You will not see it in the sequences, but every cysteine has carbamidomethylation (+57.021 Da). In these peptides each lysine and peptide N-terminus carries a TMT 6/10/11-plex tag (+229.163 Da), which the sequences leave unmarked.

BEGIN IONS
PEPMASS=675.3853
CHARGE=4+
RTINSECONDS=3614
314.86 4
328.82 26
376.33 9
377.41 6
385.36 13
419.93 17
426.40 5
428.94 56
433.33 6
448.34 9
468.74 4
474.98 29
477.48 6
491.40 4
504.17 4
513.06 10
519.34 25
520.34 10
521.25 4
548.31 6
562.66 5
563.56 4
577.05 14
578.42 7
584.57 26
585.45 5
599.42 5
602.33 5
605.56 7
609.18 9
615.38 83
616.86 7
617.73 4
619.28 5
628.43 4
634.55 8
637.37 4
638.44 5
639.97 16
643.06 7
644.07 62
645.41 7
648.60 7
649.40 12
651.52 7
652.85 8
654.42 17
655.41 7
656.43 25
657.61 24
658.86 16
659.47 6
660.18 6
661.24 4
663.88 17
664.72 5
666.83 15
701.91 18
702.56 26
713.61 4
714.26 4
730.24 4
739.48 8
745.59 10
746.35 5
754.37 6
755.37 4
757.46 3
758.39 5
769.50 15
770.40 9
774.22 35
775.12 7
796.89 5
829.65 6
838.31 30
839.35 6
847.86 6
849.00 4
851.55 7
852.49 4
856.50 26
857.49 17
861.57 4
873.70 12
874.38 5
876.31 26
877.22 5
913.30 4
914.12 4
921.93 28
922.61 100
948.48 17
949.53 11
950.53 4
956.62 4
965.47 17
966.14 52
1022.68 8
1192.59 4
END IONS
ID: FAAHISPAQGSPKPPPAASPGVR - near certain, 99%
Modified residues: only the fixed ones
Calculated monoisotopic mass: 2697.5120 Da
Cleavages seen: 13 of 22
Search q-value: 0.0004
Species: Homo sapiens
Precursor neutral mass: 2697.512 Da
Assigned peaks: y_17+++ (615.38), y_18+++ (644.07), b_6++ (428.94), y_14++ (774.22), y_15++ (838.31), y_10++ (474.98), y_17++ (921.93), b_6 (856.50), b_4++ (328.82), b_13++ (876.31), b_13+++ (584.57), b_4 (656.43), b_3 (519.34), y_12++ (701.91), y_18++ (965.47), b_6 13C (857.49), y_10 (948.48), b_11-H2O++ (639.97), b_5 (769.50), b_5++ (385.36), y_16++ (873.70), y_10 13C (949.53), y_13++ (745.59), b_8++ (513.06), b_3 13C (520.34), b_5 13C (770.40), b_2 (448.34), y_9 (851.55), y_8 (754.37), y_9 13C (852.49)

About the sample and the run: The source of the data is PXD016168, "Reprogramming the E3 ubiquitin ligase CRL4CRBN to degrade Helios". Sample species: Homo sapiens. Digestion enzyme: trypsin. Fragment spectra were generated by CID and measured on Orbitrap Fusion Lumos. Fragment masses are of low resolution, good to about 0.5 m/z.